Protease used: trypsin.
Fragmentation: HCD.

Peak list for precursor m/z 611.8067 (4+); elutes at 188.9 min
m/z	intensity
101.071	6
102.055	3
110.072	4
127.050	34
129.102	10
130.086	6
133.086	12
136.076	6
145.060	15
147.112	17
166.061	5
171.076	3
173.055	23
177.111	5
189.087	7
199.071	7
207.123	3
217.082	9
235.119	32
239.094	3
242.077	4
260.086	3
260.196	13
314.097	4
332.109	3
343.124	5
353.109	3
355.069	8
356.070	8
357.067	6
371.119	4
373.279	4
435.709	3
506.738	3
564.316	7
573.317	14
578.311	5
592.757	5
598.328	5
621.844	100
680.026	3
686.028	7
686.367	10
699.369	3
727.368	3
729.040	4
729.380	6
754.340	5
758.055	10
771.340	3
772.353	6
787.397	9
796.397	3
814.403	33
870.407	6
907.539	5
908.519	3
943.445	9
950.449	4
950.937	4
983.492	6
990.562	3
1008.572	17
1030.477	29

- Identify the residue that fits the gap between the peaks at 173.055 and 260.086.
  It works out to 87.031, which fits serine (S) (residue mass 87.032).

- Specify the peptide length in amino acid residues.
  Length: 23 residues.

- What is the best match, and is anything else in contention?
  1) GDSEGRLGVDTDPHTNTGYVIIK - 99%

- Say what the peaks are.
  147.11	y1
260.20	y2
373.28	y3
1008.57	y9
573.32	y10^2
621.84	y11^2
787.40	y14^2
686.03	y19^3
729.04	y20^3
758.06	y21^3
796.40	y22^3
173.06	b2
260.09	b3
772.35	b8
129.10	y1-H2O
130.09	y1-NH3
990.56	y9-H2O
564.32	y10-H2O^2
242.08	b3-H2O
371.12	b4-H2O
754.34	b8-H2O
592.76	b12-H2O^2
145.06	a2
189.09	int SE-CO
199.07	int SE-H2O
207.12	int PH-CO
217.08	int SE
235.12	int PH
314.10	int DSE-H2O
332.11	int DSE
102.06	E immonium
110.07	H immonium
136.08	Y immonium
686.37	y19^3 M+1
729.38	y20^3 M+1